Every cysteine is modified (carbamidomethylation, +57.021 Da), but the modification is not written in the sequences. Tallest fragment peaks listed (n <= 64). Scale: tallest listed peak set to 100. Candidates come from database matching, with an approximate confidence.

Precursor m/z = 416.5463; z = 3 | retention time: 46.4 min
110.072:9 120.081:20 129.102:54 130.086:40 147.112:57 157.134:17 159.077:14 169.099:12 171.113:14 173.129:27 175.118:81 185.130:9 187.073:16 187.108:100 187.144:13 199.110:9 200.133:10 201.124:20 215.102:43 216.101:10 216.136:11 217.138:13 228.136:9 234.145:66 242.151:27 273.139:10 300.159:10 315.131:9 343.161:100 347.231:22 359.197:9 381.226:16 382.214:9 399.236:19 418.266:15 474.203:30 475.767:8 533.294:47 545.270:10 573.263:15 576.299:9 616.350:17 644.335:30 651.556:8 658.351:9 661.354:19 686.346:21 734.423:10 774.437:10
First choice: DVQMLQDAISK
Confidence: very high, 99%
Chemical formula: C52H90N14O19S; Precursor error: -4.5 ppm; Share of listed intensity explained: 63%; Measured neutral mass: 1246.617 Da; Stretches of unproven order: D1-V2
Peak annotations:
- 129.102: y1-H2O+
- 130.086: y1-NH3+
- 147.112: y1+
- 157.134: internal AI-CO
- 159.077: internal DA-CO
- 185.130: internal AI
- 187.073: internal DA
- 187.108: a2+
- 201.124: y4-NH3++
- 215.102: b2+
- 216.136: y2-H2O+
- 228.136: internal VQ
- 234.145: y2+
- 242.151: internal LQ
- 315.131: internal QDA
- 343.161: b3+
- 347.231: y3+
- 418.266: y4+
- 474.203: b4+
- 533.294: y5+
- 661.354: y6+
- 774.437: y7+

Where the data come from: The study's record names Homo sapiens and Mus musculus. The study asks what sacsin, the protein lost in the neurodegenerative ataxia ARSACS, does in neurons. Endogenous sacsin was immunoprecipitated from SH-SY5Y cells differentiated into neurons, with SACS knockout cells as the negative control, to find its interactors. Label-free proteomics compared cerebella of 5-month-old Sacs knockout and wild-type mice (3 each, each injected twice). Enzyme used for proteolysis: trypsin. Fragmentation type: HCD.